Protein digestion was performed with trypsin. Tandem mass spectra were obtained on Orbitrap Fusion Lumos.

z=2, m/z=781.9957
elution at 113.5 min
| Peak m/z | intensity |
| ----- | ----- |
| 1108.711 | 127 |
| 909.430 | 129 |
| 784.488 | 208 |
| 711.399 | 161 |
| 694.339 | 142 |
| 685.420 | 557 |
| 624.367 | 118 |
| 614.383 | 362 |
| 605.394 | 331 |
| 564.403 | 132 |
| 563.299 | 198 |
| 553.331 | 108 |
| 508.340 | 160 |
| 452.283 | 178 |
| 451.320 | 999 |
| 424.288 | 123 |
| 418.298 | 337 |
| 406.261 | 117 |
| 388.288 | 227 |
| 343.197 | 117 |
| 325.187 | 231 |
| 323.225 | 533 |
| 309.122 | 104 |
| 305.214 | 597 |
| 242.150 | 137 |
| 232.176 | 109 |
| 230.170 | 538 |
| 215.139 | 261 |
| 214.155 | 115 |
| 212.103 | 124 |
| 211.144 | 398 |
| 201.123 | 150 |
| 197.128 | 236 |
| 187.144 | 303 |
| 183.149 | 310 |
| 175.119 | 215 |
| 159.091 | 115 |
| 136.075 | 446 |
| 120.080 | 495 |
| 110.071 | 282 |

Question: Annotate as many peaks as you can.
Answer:
451.320 y1
614.383 y2
685.420 y3
784.488 y4
215.139 b2
343.197 b4
553.331 b6
197.128 b2-H2O
325.187 b4-H2O
187.144 a2
242.150 internal LAG
136.075 immonium Y
305.214 whole tag

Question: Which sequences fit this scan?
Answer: TLAGLPLLVAYK(tmtpro) (99%)

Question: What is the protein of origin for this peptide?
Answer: Eukaryotic translation initiation factor 5B (Eif5b, Q05D44), residues 937 to 948.

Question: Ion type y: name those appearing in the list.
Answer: y1, y2, y3 and y4.